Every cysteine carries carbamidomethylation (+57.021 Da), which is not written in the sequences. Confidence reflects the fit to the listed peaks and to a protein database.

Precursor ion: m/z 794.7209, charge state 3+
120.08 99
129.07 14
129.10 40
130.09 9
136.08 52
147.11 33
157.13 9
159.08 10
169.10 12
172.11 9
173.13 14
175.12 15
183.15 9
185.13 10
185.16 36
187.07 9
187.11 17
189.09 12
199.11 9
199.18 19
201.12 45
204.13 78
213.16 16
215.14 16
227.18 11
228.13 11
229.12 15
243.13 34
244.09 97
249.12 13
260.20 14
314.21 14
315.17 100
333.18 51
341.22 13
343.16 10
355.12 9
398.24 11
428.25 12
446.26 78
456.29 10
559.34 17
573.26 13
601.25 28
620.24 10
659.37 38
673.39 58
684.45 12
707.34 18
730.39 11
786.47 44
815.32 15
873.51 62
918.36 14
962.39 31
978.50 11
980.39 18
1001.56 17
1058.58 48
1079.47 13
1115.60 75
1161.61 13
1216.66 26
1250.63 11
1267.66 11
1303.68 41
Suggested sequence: AGDVEEMTFVSTGGGASLNLIEGK
Est. probability: 0.55
Alternatives: AGDVEEMTFVSTGGGASLNLLEGK (prob. 0.45)
Mass alone cannot separate the I and L versions.
Labelled peaks for the leading candidate: F immonium at 120.08; b2 at 129.07; y1-H2O at 129.10; y1-NH3 at 130.09; y1 at 147.11; internal-TG at 159.08; internal-SL-CO at 173.13; internal-EG at 187.07; y2-NH3 at 187.11; internal-ST at 189.09; internal-LI-CO at 199.18; internal-SL at 201.12; y2 at 204.13; internal-IE-CO at 215.14; internal-LI at 227.18; internal-LN at 228.13; internal-VE at 229.12; internal-IE at 243.13; b3 at 244.09; internal-TF at 249.12; y3-H2O at 315.17; y3 at 333.18; internal-LNL at 341.22; b4 at 343.16; y4-H2O at 428.25; y4 at 446.26; y5 at 559.34; b6 at 601.25; y6 at 673.39; y7 at 786.47; b8-H2O at 815.32; y8 at 873.51; b9-H2O at 962.39; b9 at 980.39; y10 at 1001.56; y11 at 1058.58; b10 at 1079.47; y12 at 1115.60; y13 at 1216.66; y14 at 1303.68

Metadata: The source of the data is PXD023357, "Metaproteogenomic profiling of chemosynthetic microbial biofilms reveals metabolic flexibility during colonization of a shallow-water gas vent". Sample conditions: organism: microbial mat metagenome (Epsilon- and Gammaproteobacteria); material: filamentous microbial biofilm; setting: shallow-water marine gas vent, about 3 m depth; extract: total protein, Laemmli buffer and urea, in-gel trypsin digest; method: label-free nanoLC-MS/MS, C18, Q Exactive HF, data-dependent acquisition. The digest was prepared with trypsin.